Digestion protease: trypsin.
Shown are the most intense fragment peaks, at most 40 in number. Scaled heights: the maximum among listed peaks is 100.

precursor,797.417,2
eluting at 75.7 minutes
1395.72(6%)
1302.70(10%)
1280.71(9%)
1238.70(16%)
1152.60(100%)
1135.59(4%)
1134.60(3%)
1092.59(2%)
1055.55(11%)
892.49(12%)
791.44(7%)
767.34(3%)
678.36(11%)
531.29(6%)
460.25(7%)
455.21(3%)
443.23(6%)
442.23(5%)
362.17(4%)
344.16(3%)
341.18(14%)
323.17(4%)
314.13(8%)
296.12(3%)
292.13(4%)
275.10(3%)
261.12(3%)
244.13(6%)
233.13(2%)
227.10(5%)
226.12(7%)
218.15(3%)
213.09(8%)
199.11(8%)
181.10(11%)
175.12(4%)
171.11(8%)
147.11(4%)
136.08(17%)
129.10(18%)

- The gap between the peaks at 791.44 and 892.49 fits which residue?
  The separation is 101.05, consistent with threonine (T) at residue mass 101.05.

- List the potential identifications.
  TPDKPYTIFAPSTR (very strong, 99%)

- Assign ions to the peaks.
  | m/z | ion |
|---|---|
| 175.12 | y1 |
| 460.25 | y4 |
| 531.29 | y5 |
| 678.36 | y6 |
| 791.44 | y7 |
| 892.49 | y8 |
| 1055.55 | y9 |
| 1152.60 | y10 |
| 1280.71 | y11 |
| 1395.72 | y12 |
| 199.11 | b2 |
| 314.13 | b3 |
| 442.23 | b4 |
| 443.23 | y4-NH3 |
| 181.10 | b2-H2O |
| 296.12 | b3-H2O |
| 171.11 | a2 |
| 213.09 | int. PD |
| 233.13 | int. PY-CO |
| 244.13 | int. DK |
| 261.12 | int. PY |
| 341.18 | int. PDK |
| 344.16 | int. PYT-H2O |
| 362.17 | int. PYT |
| 136.08 | immonium Y |

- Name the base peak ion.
  m/z 1152.60 corresponds to y10, i.e. the last 10 residues (PYTIFAPSTR), charge 1+.